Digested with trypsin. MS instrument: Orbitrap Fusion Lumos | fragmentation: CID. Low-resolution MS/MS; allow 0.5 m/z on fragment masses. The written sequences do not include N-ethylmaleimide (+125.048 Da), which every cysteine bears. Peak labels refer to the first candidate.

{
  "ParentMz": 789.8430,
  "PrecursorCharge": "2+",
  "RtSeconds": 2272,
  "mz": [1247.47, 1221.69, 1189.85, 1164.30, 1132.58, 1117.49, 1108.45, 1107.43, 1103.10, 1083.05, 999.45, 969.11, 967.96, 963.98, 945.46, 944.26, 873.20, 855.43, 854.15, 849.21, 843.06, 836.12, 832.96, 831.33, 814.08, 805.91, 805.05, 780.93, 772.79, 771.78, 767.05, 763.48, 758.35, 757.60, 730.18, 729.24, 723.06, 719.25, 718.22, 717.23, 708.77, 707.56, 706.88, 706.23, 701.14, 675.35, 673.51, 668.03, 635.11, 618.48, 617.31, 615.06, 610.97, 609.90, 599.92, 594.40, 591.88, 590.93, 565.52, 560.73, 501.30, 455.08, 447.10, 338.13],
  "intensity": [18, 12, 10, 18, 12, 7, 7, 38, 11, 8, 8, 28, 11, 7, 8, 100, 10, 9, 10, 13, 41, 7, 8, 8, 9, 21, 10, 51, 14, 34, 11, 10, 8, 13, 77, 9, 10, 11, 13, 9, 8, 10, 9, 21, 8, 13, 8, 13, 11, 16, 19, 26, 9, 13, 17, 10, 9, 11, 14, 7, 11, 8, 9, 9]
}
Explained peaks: 338.13 y2 +YR, 501.30 y3 +Y, 615.06 y4 +N, 730.18 y5 +D, 843.06 y6 +L, 944.26 y7 +T, 1107.43 y8 +Y, 1164.30 y9 +G, 635.11 b7, 849.21 b9 +TL, 455.08 b6-NH3, 718.22 b8-H2O, 831.33 b9-H2O, 780.93 p-H2O^2+, 1108.45 y8 isotope
Putative peptide: GADNGGYTLDNYYR
Certainty: 99%
Molecular formula: C68H95N19O25 | Monoisotopic mass: 1577.6746 Da | Measured neutral mass: 1577.671 Da